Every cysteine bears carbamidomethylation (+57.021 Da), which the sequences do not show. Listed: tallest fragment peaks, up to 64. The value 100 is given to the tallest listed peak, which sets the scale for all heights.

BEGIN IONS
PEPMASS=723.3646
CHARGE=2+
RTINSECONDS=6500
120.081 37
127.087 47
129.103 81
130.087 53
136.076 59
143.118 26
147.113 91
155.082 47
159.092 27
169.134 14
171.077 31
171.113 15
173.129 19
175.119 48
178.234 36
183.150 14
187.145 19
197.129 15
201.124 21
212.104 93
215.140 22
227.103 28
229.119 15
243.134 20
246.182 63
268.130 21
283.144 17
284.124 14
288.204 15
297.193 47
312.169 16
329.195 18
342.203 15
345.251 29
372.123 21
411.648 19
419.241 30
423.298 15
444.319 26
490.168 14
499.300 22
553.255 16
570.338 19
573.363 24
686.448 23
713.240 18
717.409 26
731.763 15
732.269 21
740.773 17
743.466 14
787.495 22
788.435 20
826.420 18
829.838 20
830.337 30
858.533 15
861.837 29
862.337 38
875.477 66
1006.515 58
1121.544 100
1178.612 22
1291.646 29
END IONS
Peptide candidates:
* GPGIDMSAFAGLGPR | almost certain, 99%
Calculated monoisotopic mass: 1444.7133 Da
Share of listed intensity explained: 32%
Bond coverage: 10 of 14
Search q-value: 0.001
From protein: Collagen alpha-1(II) chain (COL2A1, P02458)
Protein's organism: Homo sapiens
Residues whose order the peaks leave open: G1-P2, S7-A8, G11-L12, G13-P14
Fragment annotation:
  175.119 y1
  329.195 y3
  499.300 y5
  570.338 y6
  717.409 y7
  875.477 y9
  1006.515 y10
  1121.544 y11
  1291.646 y13
  155.082 b2
  212.104 b3
  312.169 y3-NH3
  127.087 a2
  120.081 immonium F

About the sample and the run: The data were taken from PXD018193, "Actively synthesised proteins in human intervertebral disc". Taxon: Homo sapiens. The protease here was trypsin. The instrument in this experiment was Orbitrap Fusion Lumos; ions were fragmented by HCD.